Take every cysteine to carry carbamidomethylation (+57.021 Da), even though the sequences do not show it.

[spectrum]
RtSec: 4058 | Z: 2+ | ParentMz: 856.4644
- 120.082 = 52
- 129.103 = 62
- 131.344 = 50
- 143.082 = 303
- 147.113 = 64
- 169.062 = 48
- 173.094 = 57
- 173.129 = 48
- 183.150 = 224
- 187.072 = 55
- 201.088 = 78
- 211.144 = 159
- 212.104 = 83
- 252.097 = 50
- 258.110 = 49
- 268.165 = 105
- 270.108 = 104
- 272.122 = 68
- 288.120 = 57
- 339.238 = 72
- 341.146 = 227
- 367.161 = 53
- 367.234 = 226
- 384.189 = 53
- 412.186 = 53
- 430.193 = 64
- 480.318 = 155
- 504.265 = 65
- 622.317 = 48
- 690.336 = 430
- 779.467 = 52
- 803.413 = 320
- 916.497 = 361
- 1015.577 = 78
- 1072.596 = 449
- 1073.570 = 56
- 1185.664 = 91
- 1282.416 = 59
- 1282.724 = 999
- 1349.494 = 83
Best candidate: AAEGTPLGVILGEDELK
P(correct): 0.99
Modifications: none; Mass error: +6.0 ppm; Share of listed intensity explained: 84%; Backbone bonds with an ion: 11 of 16; Protein: Histidine--tRNA ligase, mitochondrial (SMACR_05873, A0A8S8ZJA7); Protein positions: 486-502; Organism: Sordaria macrospora; Order not fixed by the main ion series: G4-T5, G12-E13, D14-L16
Fragment assignments: 129.103 y1-H2O | 143.082 b2 | 147.113 y1 | 169.062 int. EG-H2O | 173.094 int. AE-CO | 183.150 int. PL-CO | 187.072 int. EG | 201.088 int. AE | 211.144 int. PL | 258.110 int. AEG | 268.165 int. PLG | 270.108 int. EGT-H2O | 272.122 b3 | 288.120 int. EGT | 367.234 int. PLGV | 412.186 b5-H2O | 430.193 b5 | 480.318 int. PLGVI | 504.265 y4 | 622.317 b7-H2O | 690.336 y6 | 803.413 y7 | 916.497 y8 | 1015.577 y9 | 1072.596 y10 | 1185.664 y11 | 1282.724 y12

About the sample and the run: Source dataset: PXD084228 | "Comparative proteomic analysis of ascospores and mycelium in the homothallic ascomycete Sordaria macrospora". Species sampled: Sordaria macrospora. The sample: genotype: wild type; medium: SWG medium. Digestion protease: trypsin. Instrument: Q Exactive HF; fragmentation: HCD.